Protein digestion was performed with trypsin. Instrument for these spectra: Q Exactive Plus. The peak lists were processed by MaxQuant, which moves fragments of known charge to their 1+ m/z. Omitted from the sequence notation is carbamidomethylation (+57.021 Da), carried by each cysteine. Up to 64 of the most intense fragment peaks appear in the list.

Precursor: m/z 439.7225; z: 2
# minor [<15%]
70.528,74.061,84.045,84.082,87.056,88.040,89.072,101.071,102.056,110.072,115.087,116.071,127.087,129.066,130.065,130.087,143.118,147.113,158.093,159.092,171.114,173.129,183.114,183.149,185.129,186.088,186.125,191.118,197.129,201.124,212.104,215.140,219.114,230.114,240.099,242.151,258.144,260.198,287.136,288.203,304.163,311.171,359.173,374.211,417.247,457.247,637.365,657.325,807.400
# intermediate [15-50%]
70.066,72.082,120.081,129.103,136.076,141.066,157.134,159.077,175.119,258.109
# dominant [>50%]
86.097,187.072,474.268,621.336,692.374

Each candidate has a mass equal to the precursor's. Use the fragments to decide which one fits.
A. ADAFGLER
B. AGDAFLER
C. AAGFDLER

A
Tally of matched b and y ions: 10 for A, 5 for B and 4 for C.

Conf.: 0.99
Fragment assignments:
474.268 → y4
86.097 → imm L/I
621.336 → y5
692.374 → y6
187.072 → b2
120.081 → imm F
159.077 → a2
175.119 → y1
258.109 → b3
191.118 → internal AF-CO
807.400 → y7
84.045 → imm E-H2O
102.056 → imm E
287.136 → y2-NH3
230.114 → a3
304.163 → y2
417.247 → y3
171.114 → internal GL
158.093 → y1-NH3
219.114 → internal AF
88.040 → imm D
240.099 → b3-H2O
311.171 → y5++
143.118 → internal GL-CO